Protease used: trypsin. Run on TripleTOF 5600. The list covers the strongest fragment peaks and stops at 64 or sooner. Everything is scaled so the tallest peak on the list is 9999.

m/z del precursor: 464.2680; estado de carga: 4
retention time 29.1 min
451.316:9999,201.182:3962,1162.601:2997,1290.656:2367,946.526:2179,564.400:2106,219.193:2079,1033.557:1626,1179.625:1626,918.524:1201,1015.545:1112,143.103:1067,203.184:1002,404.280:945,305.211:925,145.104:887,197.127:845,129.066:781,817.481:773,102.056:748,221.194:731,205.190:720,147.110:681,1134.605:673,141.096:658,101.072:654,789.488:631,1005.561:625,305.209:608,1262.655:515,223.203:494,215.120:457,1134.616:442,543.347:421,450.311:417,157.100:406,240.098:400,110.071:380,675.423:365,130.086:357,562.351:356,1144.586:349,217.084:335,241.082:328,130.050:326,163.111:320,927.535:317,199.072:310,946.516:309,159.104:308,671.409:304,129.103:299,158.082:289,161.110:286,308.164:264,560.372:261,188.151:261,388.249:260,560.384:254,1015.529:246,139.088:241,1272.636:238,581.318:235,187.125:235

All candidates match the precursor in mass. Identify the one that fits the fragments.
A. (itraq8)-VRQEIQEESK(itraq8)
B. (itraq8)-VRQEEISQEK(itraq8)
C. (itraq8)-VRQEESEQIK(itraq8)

(itraq8)-VRQEESEQIK(itraq8), labeled C. Matched ions (b and y): 4 for A, 5 for B and 9 for C.

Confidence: firm
Ions assigned: y1 +K(itraq8) = 451.32; y2 +I = 564.40; b1 +(itraq8)-V = 404.28; b2 +R = 560.38; b4 +QE = 817.48; b5 +E = 946.53; b6 +S = 1033.56; b7 +E = 1162.60; b8 +Q = 1290.66; b2-NH3 = 543.35; b3-NH3 = 671.41; b6-H2O = 1015.55; b7-H2O = 1144.59; b8-H2O = 1272.64; a4 = 789.49; a5 = 918.52; a6 = 1005.56; a7 = 1134.61; a8 = 1262.66; precursor²⁺ = 927.54; imm Q = 101.07; imm E = 102.06; cleaved tag = 305.21